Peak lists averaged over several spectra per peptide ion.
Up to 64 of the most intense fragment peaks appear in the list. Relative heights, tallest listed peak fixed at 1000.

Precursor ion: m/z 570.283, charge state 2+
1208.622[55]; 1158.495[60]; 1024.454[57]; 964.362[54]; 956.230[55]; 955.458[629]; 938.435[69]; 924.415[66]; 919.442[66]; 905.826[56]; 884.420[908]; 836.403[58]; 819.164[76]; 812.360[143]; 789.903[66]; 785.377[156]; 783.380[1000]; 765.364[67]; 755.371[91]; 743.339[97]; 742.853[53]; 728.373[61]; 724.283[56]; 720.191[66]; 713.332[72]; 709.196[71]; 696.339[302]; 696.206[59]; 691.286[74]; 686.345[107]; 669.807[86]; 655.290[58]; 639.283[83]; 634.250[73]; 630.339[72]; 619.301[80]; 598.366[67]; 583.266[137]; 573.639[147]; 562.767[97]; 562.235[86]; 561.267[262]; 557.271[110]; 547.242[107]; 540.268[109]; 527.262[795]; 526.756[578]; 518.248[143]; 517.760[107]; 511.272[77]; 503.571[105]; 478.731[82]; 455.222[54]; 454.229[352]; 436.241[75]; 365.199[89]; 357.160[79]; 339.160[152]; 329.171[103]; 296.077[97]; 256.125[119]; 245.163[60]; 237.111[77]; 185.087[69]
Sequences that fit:
1) SPATSLEGSYK - confident, 99%
Molecular formula: C49H78N12O19; Theoretical neutral mass: 1138.5506 Da; Cleavages seen: 8 of 10
Marked peaks: 783.380 is y(7) | 884.420 is y(8) | 955.458 is y(9) | 526.756 is y(10)²⁺ | 454.229 is y(4) | 696.339 is y(6) | 561.267 is precursor-H2O²⁺ | 339.160 is b(4)-H2O | 518.248 is y(10)-NH3²⁺ | 812.360 is b(9)-H2O | 583.266 is y(5) | 256.125 is b(3) | 557.271 is b(6) | 517.760 is y(10)-H2O²⁺ | 686.345 is b(7) | 329.171 is a(4) | 743.339 is b(8) | 357.160 is b(4) | 185.087 is b(2) | 938.435 is y(9)-NH3 | 765.364 is y(7)-H2O

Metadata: The specimen is from Zea mays. Fragmentation was done with CID.